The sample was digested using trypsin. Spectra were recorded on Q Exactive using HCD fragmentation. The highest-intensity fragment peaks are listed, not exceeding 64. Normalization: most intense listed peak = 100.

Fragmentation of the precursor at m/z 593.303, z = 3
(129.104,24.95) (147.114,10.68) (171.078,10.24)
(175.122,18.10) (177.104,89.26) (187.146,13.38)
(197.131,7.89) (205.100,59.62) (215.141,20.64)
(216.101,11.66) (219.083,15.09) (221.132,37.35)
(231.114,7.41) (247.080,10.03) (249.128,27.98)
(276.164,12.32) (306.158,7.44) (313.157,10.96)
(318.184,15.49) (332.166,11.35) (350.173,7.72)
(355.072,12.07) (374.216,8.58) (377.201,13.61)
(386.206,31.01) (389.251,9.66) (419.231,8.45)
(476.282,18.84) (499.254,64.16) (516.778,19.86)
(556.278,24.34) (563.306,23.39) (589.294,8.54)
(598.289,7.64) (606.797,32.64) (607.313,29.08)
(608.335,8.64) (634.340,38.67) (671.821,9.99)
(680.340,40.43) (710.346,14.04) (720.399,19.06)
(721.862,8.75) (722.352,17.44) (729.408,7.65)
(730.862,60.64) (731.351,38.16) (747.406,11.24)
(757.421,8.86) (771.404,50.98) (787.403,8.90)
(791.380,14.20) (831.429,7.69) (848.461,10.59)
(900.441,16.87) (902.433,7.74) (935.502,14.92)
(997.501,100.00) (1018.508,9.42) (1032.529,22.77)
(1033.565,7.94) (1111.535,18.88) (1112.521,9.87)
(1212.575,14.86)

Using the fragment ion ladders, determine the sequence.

The precursor's neutral mass is 1776.887 Da, given m/z 593.303 and charge 3+.

For the y series, read from the C-terminus and start from water plus a proton (19.018):
y1 175.122: +156.104 = R
y2 306.158: +131.036 = M
y3 377.201: +71.043 = A
y5 563.306: +186.105 = a gap that fits S + V (order open)
y6 634.340: +71.034 = A
y7 771.404: +137.064 = H
y8 900.441: +129.037 = E
y9 997.501: +97.060 = P
y10 1111.535: +114.034 = N
y11 1212.575: +101.040 = T
Last y ion to MH+: 565.32 = a gap, left open

b-ion ladder, read starting at the N-terminus, from a single proton (1.007):
b2 205.100: +204.093 = a gap that fits F + G (order open)
b3 318.184: +113.084 = L/I
b4 419.231: +101.047 = T

Given the precursor mass, the b ion at 419.231 and the y ion at 1212.575 break bonds that are 147.10 apart: F

From these steps alone: [204.093]LTFTNPEHA[186.105]AMR. Each L may be isoleucine.

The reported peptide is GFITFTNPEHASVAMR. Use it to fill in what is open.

GF weighs 204.090, for the gap of 204.093.
SV weighs 186.100, for the gap of 186.105.
Peptide mass: 1776.862 Da (calculated).

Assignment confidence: 0.99
Labelled peaks:
| m/z | ion |
|---|---|
| 175.12 | y1 |
| 306.16 | y2 |
| 377.20 | y3 |
| 563.31 | y5 |
| 634.34 | y6 |
| 771.40 | y7 |
| 386.21 | y7^2 |
| 900.44 | y8 |
| 997.50 | y9 |
| 499.25 | y9^2 |
| 1111.54 | y10 |
| 556.28 | y10^2 |
| 1212.58 | y11 |
| 606.80 | y11^2 |
| 680.34 | y12^2 |
| 730.86 | y13^2 |
| 787.40 | y14^2 |
| 205.10 | b2 |
| 318.18 | b3 |
| 419.23 | b4 |
| 598.29 | y11-NH3^2 |
| 671.82 | y12-NH3^2 |
| 721.86 | y13-H2O^2 |
| 722.35 | y13-NH3^2 |
| 177.10 | a2 |
| 187.15 | internal-IT-CO |
| 197.13 | internal-IT-H2O |
| 215.14 | internal-IT |
| 216.10 | internal-TN |
| 221.13 | internal-TF-CO |
| 231.11 | internal-TF-H2O |
| 249.13 | internal-TF |
| 313.16 | internal-TNP |
| 332.17 | internal-TFT-H2O |
| 350.17 | internal-TFT |